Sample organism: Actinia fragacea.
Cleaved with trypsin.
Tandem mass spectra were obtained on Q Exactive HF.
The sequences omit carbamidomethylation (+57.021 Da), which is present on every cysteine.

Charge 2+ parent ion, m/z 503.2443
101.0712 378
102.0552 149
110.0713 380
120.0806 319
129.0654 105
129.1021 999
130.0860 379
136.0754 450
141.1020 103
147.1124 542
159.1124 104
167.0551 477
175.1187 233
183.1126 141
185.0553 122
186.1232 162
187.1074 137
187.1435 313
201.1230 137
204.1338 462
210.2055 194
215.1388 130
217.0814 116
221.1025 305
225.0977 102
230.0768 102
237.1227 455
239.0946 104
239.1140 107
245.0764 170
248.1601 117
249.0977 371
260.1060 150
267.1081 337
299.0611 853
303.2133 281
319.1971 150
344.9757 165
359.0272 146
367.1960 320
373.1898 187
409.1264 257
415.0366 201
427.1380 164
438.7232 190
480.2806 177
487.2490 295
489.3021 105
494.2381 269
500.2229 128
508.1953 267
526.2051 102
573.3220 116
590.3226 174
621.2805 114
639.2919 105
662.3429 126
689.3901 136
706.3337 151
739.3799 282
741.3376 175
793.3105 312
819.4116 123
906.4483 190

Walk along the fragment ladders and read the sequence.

The precursor ion (m/z 503.2443, charge 2+) has a neutral mass of 1004.474 Da.

y fragments, read from the C-terminus, starting with one water and one proton (19.018):
y1 147.1124: +128.0946 = K
y2 204.1338: +57.0214 = G
y3 367.1960: +163.0622 = Y
y4 480.2806: +113.0846 = L/I
y6 739.3799: +259.0993 = perhaps C(+57.02) + V, or M + Q (order unknown)
From the last y ion to the intact peptide (MH+): 266.10 = perhaps E + H (order unknown)

b series, N-terminal residue first, counted from a proton (1.007):
b2 267.1081: +266.1008 = perhaps E + H (order unknown)
b3 427.1380: +160.0299 = C(+57.02)
b4 526.2051: +99.0671 = V
b5 639.2919: +113.0868 = L/I
Delta mass, final b ion to full peptide (MH+ minus water): 348.18 = an open gap

Result: [266.1008]CVLYGK, incomplete where a mass is shown. L = Leu or Ile.

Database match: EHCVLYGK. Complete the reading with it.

266.1008 = EH (calculated 266.102)
Total: 1004.475 Da calculated, 1004.474 Da from the precursor.

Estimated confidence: 0.99
Matched peaks: 102.0552 [a1], 110.0713 [imm H], 129.1021 [y1-H2O], 130.0860 [y1-NH3], 136.0754 [imm Y], 147.1124 [y1], 186.1232 [y2-H2O], 187.1074 [y2-NH3], 204.1338 [y2], 239.1140 [a2], 249.0977 [b2-H2O], 267.1081 [b2], 367.1960 [y3], 373.1898 [int(CVL)], 409.1264 [b3-H2O], 427.1380 [b3], 438.7232 [y7^2], 480.2806 [y4], 494.2381 [parent-H2O^2], 508.1953 [b4-H2O], 526.2051 [b4], 621.2805 [b5-H2O], 639.2919 [b5], 739.3799 [y6]